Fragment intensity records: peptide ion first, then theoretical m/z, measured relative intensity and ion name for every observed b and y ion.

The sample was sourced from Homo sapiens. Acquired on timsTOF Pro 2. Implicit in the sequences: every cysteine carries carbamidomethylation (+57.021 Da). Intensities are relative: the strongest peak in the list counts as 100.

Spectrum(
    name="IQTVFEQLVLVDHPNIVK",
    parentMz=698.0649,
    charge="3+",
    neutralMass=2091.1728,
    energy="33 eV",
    ms2=[(242.150, 18.0, "b2"), (343.198, 27.8, "b3"), (442.266, 33.9, "b4"), (461.261, 38.8, "y8++"), (473.308, 22.4, "y4"), (570.361, 21.2, "y5"), (589.334, 20.4, "b5"), (687.909, 24.1, "y12++"), (707.420, 35.5, "y6"), (718.377, 22.0, "b6"), (752.430, 32.6, "y13++"), (822.447, 12.7, "y7"), (825.964, 60.4, "y14++"), (846.436, 11.0, "b7"), (875.499, 35.5, "y15++"), (921.515, 39.2, "y8"), (924.007, 23.7, "b16++"), (926.022, 100.0, "y16++"), (990.052, 11.4, "y17++"), (1034.599, 6.1, "y9"), (1058.588, 19.6, "b9"), (1133.668, 4.9, "y10"), (1246.752, 34.3, "y11")]
)

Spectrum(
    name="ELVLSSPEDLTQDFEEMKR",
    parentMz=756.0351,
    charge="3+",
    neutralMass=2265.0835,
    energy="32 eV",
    ms2=[(243.134, 40.6, "b2"), (342.202, 74.4, "b3"), (420.208, 28.8, "y6++"), (455.286, 41.3, "b4"), (541.750, 38.7, "y8++"), (542.318, 22.5, "b5"), (563.297, 21.9, "y4"), (629.350, 6.9, "b6"), (692.340, 35.0, "y5"), (770.851, 53.8, "y12++"), (819.377, 69.4, "y13++"), (839.408, 33.7, "y6"), (855.446, 15.0, "b8"), (862.893, 13.7, "y14++"), (906.409, 100.0, "y15++"), (954.435, 41.3, "y7"), (962.951, 99.4, "y16++"), (1012.486, 50.6, "y17++"), (1046.493, 36.3, "b18++"), (1082.494, 14.4, "y8"), (1183.541, 25.0, "y9")]
)

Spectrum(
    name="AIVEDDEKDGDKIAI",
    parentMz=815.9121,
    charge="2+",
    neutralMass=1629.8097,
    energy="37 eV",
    ms2=[(284.197, 44.6, "b3"), (413.239, 47.9, "b4"), (444.318, 70.3, "y4"), (528.266, 59.5, "b5"), (643.293, 33.1, "b6"), (731.393, 100.0, "y7"), (772.336, 45.5, "b7"), (859.488, 28.1, "y8"), (900.431, 17.4, "b8"), (988.531, 20.7, "y9"), (1015.458, 17.4, "b9"), (1072.479, 52.1, "b10"), (1103.558, 17.4, "y10"), (1187.506, 8.3, "b11"), (1218.585, 28.9, "y11"), (1315.601, 32.2, "b12"), (1347.627, 16.5, "y12"), (1446.696, 47.9, "y13")]
)

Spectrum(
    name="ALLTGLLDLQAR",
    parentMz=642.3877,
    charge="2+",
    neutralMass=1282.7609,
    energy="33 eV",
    ms2=[(246.156, 1.6, "y2"), (298.213, 25.6, "b3"), (374.215, 5.1, "y3"), (399.260, 21.8, "b4"), (456.282, 31.3, "b5"), (487.299, 19.0, "y4"), (569.366, 23.4, "b6"), (602.326, 61.6, "y5"), (682.450, 8.4, "b7"), (715.410, 100.0, "y6"), (797.477, 5.8, "b8"), (828.494, 31.3, "y7"), (885.515, 88.8, "y8"), (910.561, 8.1, "b9"), (986.563, 73.3, "y9"), (1099.647, 22.6, "y10"), (1212.731, 5.3, "y11")]
)

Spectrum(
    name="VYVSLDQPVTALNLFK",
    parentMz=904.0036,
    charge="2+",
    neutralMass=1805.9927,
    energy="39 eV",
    ms2=[(263.139, 71.9, "b2"), (362.207, 24.7, "b3"), (407.265, 33.7, "y3"), (449.239, 38.8, "b4"), (521.308, 20.8, "y4"), (562.324, 54.5, "b5"), (634.392, 66.3, "y5"), (677.350, 51.1, "b6"), (705.429, 27.5, "y6"), (805.409, 69.1, "b7"), (806.477, 46.6, "y7"), (902.462, 15.2, "b8"), (905.545, 54.5, "y8"), (1001.530, 24.2, "b9"), (1002.598, 100.0, "y9"), (1102.578, 23.0, "b10"), (1130.657, 25.3, "y10"), (1173.615, 20.2, "b11"), (1245.684, 56.7, "y11"), (1358.768, 13.5, "y12"), (1445.800, 43.8, "y13"), (1513.826, 15.2, "b14"), (1544.868, 20.8, "y14")]
)

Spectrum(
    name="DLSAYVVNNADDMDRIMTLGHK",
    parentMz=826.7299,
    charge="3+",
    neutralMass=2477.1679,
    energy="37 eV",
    ms2=[(229.118, 43.8, "b2"), (316.150, 35.2, "b3"), (387.187, 100.0, "b4"), (550.251, 62.5, "b5"), (649.319, 14.2, "b6"), (748.388, 23.3, "b7"), (808.880, 16.5, "y14++"), (862.430, 21.6, "b8"), (865.901, 7.4, "y15++"), (915.435, 68.8, "y16++"), (964.969, 71.6, "y17++"), (1046.501, 28.4, "y18++"), (1047.510, 11.9, "b10"), (1082.020, 35.2, "y19++"), (1125.536, 36.9, "y20++"), (1166.538, 7.4, "b21++")]
)

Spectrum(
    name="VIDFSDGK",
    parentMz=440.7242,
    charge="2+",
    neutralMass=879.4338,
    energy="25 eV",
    ms2=[(213.160, 8.7, "b2"), (319.161, 23.8, "y3"), (328.187, 11.4, "b3"), (406.193, 43.6, "y4"), (475.255, 7.4, "b4"), (553.262, 13.4, "y5"), (668.289, 100.0, "y6"), (781.373, 73.1, "y7")]
)

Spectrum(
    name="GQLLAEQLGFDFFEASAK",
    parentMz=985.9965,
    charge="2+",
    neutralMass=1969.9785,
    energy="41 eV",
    ms2=[(299.171, 55.7, "b3"), (305.182, 68.4, "y3"), (412.255, 29.1, "b4"), (483.293, 94.9, "b5"), (505.262, 63.3, "y5"), (612.335, 70.9, "b6"), (652.330, 54.4, "y6"), (740.394, 84.8, "b7"), (799.398, 74.7, "y7"), (853.478, 100.0, "b8"), (910.499, 45.6, "b9"), (914.425, 45.6, "y8"), (1057.568, 40.5, "b10"), (1118.515, 29.1, "y10"), (1231.599, 51.9, "y11"), (1319.663, 38.0, "b12"), (1359.658, 67.1, "y12"), (1488.701, 15.2, "y13"), (1559.738, 26.6, "y14")]
)

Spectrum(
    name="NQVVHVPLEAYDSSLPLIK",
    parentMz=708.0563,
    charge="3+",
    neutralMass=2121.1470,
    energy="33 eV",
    ms2=[(243.109, 10.4, "b2"), (260.197, 17.4, "y2"), (342.177, 33.5, "b3"), (387.716, 18.9, "b7++"), (441.246, 22.6, "b4"), (444.259, 15.9, "b8++"), (470.334, 23.2, "y4"), (508.780, 27.7, "b9++"), (518.290, 17.1, "y9++"), (544.298, 30.2, "b10++"), (553.808, 23.8, "y10++"), (578.305, 15.2, "b5"), (583.418, 15.2, "y5"), (618.330, 3.4, "y11++"), (625.830, 19.5, "b11++"), (670.450, 23.2, "y6"), (677.373, 100.0, "b6"), (683.344, 11.9, "b12++"), (723.398, 23.2, "y13++"), (726.859, 17.7, "b13++"), (757.482, 30.2, "y7"), (772.932, 14.6, "y14++"), (774.426, 6.4, "b7"), (872.509, 64.6, "y8"), (887.510, 18.0, "b8"), (940.530, 25.9, "y17++"), (988.528, 8.8, "b18++"), (1016.552, 22.6, "b9"), (1035.572, 25.9, "y9"), (1087.589, 22.9, "b10"), (1106.609, 22.6, "y10"), (1235.652, 3.4, "y11"), (1445.789, 16.5, "y13")]
)

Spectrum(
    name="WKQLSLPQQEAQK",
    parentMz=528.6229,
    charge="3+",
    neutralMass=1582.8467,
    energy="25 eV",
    ms2=[(275.171, 24.9, "y2"), (315.182, 32.6, "b2"), (414.714, 100.0, "y7++"), (443.240, 30.6, "b3"), (471.256, 35.7, "y8++"), (475.251, 13.0, "y4"), (491.279, 54.9, "b8++"), (514.772, 30.1, "y9++"), (555.309, 38.3, "b9++"), (556.324, 29.5, "b4"), (603.310, 44.0, "y5"), (619.830, 41.5, "b10++"), (635.344, 27.0, "y11++"), (643.356, 32.6, "b5"), (699.391, 27.0, "y12++"), (731.368, 49.7, "y6"), (756.440, 75.1, "b6"), (828.421, 89.6, "y7"), (853.493, 24.9, "b7"), (941.505, 27.0, "y8"), (981.552, 14.0, "b8"), (1028.537, 33.2, "y9")]
)

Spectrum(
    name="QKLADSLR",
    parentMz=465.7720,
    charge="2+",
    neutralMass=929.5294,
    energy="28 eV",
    ms2=[(257.161, 12.1, "b2"), (370.245, 6.0, "b3"), (375.235, 22.3, "y3"), (490.262, 57.8, "y4"), (556.309, 11.3, "b5"), (561.299, 33.9, "y5"), (643.341, 23.1, "b6"), (674.383, 100.0, "y6"), (756.425, 6.0, "b7"), (802.478, 19.4, "y7")]
)

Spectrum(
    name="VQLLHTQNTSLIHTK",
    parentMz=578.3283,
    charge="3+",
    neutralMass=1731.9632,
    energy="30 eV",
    ms2=[(228.134, 53.2, "b2"), (248.160, 24.2, "y2"), (341.218, 18.9, "b3"), (385.219, 46.3, "y3"), (400.237, 47.9, "y7++"), (454.302, 12.6, "b4"), (457.259, 42.6, "y8++"), (498.303, 41.1, "y4"), (561.799, 24.2, "b10++"), (591.361, 17.9, "b5"), (611.388, 22.1, "y5"), (640.341, 83.2, "y11++"), (674.883, 48.4, "b12++"), (692.409, 12.6, "b6"), (696.883, 45.8, "y12++"), (698.420, 96.8, "y6"), (753.425, 89.5, "y13++"), (793.936, 50.5, "b14++"), (799.467, 52.1, "y7"), (817.455, 100.0, "y14++"), (820.468, 27.4, "b7"), (913.510, 21.6, "y8"), (934.510, 15.3, "b8"), (1035.558, 15.3, "b9"), (1041.569, 30.5, "y9"), (1122.590, 19.5, "b10"), (1142.616, 15.8, "y10"), (1279.675, 32.1, "y11")]
)

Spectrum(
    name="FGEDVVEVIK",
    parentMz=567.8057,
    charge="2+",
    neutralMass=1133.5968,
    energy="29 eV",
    ms2=[(205.097, 28.5, "b2"), (260.197, 9.4, "y2"), (334.140, 36.2, "b3"), (359.265, 31.3, "y3"), (449.167, 33.7, "b4"), (488.308, 28.5, "y4"), (548.235, 23.2, "b5"), (587.376, 47.6, "y5"), (647.304, 14.6, "b6"), (686.445, 34.2, "y6"), (776.346, 51.2, "b7"), (801.472, 85.4, "y7"), (875.415, 25.2, "b8"), (930.514, 100.0, "y8"), (987.536, 61.0, "y9"), (988.499, 29.3, "b9")]
)